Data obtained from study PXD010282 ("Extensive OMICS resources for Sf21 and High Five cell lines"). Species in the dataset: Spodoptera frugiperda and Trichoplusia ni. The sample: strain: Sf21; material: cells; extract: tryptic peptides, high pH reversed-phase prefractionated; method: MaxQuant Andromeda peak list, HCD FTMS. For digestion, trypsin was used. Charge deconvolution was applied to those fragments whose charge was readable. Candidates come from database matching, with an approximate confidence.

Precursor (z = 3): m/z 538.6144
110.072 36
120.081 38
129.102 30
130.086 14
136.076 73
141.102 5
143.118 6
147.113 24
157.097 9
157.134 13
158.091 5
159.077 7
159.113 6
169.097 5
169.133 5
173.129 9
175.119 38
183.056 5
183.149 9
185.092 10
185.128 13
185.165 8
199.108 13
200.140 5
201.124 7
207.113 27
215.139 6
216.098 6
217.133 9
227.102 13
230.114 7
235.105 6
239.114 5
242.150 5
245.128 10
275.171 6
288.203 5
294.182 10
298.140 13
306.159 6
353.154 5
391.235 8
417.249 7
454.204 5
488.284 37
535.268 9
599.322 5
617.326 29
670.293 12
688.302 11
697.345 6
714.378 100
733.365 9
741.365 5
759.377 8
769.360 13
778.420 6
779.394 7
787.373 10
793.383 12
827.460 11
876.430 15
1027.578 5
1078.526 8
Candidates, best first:
- AYTNHTVLPEALER (prob. 0.99)
Modified residues: none
Formula: C71H112N20O23
Calculated mass: 1612.8209 Da
Precursor mass error: +0.3 ppm
Cleavages seen: 9 of 13
Neutral mass: 1612.821 Da
Specificity: one end was not made by the enzyme
Fragment annotation: imm H = 110.072; imm Y = 136.076; internal AL-CO = 157.134; y1-NH3 = 158.091; internal TV-CO = 173.129; y1 = 175.119; internal AL = 185.128; internal PE-CO = 199.108; internal TV = 201.124; a2 = 207.113; internal TN = 216.098; internal PE = 227.102; b2 = 235.105; internal HT = 239.114; internal PEA = 298.140; internal TNH = 353.154; y3 = 417.249; internal TNHT = 454.204; y4 = 488.284; y5 = 617.326; b6-H2O = 670.293; b6 = 688.302; y6-NH3 = 697.345; y6 = 714.378; a7 = 759.377; b7-H2O = 769.360; b7 = 787.373; y7 = 827.460; y9 = 1027.578